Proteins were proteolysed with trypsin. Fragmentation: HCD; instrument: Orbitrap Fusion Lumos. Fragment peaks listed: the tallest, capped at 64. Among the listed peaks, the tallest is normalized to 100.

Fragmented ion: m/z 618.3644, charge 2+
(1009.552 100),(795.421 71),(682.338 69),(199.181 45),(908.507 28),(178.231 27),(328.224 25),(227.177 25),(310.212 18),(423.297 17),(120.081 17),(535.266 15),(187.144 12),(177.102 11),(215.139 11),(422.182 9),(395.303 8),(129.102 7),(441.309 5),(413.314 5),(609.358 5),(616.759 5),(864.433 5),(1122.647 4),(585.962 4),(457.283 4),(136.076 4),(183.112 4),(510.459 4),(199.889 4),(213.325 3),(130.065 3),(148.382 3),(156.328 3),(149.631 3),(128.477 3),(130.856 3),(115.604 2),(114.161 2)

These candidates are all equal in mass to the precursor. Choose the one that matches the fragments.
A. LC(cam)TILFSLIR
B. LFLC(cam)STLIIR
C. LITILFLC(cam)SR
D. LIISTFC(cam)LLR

C - LITILFLC(cam)SR. How many b and y ions match? 1 for A, 1 for B, 10 for C and 3 for D.

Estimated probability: 99%
Interpreted peaks: y8 (1009.552), y6 (795.421), y5 (682.338), a2 (199.181), y7 (908.507), b3 (328.224), b2 (227.177), b3-H2O (310.212), b4-H2O (423.297), imm(F) (120.081), y4 (535.266), int. IT-CO (187.144), int. IT (215.139), y3 (422.182), b4 (441.309), a4 (413.314), p-H2O++ (609.358), y9 (1122.647)